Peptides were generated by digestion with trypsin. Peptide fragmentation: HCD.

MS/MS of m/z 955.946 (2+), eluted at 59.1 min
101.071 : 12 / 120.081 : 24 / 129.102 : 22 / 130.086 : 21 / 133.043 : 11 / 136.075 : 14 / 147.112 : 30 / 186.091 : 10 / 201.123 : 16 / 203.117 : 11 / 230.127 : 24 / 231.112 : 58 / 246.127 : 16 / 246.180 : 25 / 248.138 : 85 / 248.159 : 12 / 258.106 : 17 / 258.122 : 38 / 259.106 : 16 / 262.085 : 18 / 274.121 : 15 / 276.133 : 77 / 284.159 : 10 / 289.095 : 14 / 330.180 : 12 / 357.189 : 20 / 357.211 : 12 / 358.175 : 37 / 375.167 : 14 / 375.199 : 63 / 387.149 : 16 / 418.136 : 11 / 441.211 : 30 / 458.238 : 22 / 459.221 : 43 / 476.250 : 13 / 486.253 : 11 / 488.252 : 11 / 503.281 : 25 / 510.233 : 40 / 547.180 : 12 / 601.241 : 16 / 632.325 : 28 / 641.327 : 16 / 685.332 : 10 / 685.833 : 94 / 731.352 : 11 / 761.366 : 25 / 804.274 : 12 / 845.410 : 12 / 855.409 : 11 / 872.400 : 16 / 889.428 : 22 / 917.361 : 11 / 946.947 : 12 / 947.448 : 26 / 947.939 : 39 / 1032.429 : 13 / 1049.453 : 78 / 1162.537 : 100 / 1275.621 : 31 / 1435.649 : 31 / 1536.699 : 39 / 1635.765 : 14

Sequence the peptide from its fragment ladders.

Converting the precursor at m/z 955.946 (2+) to neutral mass gives 1909.877 Da.

y series, C-terminal residue first, counted from water plus a proton (19.018):
y1 147.112: +128.094 = K
y2 246.180: +99.068 = V
y4 503.281: +257.101 = a gap, perhaps A + W, or C(+57.02) + P, or E + Q
y5 632.325: +129.044 = E
y6 761.366: +129.041 = E
y7 889.428: +128.062 = Q
y8 1049.453: +160.025 = C(+57.02)
y9 1162.537: +113.084 = L/I
y10 1275.621: +113.084 = L/I
y11 1435.649: +160.028 = C(+57.02)
y13 1635.765: +200.116 = a gap, perhaps L/I + S, or T + V
From the last y ion to the whole peptide (MH+): 275.12 = a gap, perhaps F + Q, or K + M(+15.99)

Beginning at a proton (1.007), read the b ions from the N-terminus:
b2 276.133: +275.126 = a gap, perhaps F + Q, or K + M(+15.99)
b3 375.199: +99.066 = V
b4 476.250: +101.051 = T

Partial sequence: <275.126>VTC[Carbamidomethyl]LLC[Carbamidomethyl]QEE<257.101>VK. L stands for leucine or isoleucine, which have the same mass.

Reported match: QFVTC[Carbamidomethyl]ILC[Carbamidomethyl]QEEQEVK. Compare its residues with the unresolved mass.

Gap 275.126 -> QF (275.127)
Gap 257.101 -> QE (257.101)
The whole peptide comes to 1909.891 Da, against 1909.877 measured.

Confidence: confident
Fragment matches: 101.071 -> a1, 120.081 -> immonium F, 129.102 -> y1-H2O, 130.086 -> y1-NH3, 133.043 -> immonium C(cam), 147.112 -> y1, 201.123 -> int. VT, 246.127 -> int. C[Carbamidomethyl]I-CO, 246.180 -> y2, 248.138 -> a2, 258.106 -> int. QE, 258.122 -> b2-H2O, 259.106 -> b2-NH3, 262.085 -> int. TC[Carbamidomethyl], 274.121 -> int. C[Carbamidomethyl]I, 276.133 -> b2, 289.095 -> int. C[Carbamidomethyl]Q, 357.189 -> b3-H2O, 357.211 -> y3-H2O, 358.175 -> b3-NH3, 375.167 -> int. TC[Carbamidomethyl]I, 375.199 -> b3, 387.149 -> int. QEE, 418.136 -> int. C[Carbamidomethyl]QE, 458.238 -> b4-H2O, 459.221 -> b4-NH3, 476.250 -> b4, 486.253 -> y4-NH3, 488.252 -> int. TC[Carbamidomethyl]IL, 503.281 -> y4, 547.180 -> int. C[Carbamidomethyl]QEE, 632.325 -> y5, 731.352 -> b6-H2O, 761.366 -> y6, 872.400 -> y7-NH3, 889.428 -> y7, 946.947 -> parent-H2O++, 947.448 -> parent-H2O++ isotope, 1032.429 -> y8-NH3, 1049.453 -> y8, 1162.537 -> y9, 1275.621 -> y10, 1435.649 -> y11, 1635.765 -> y13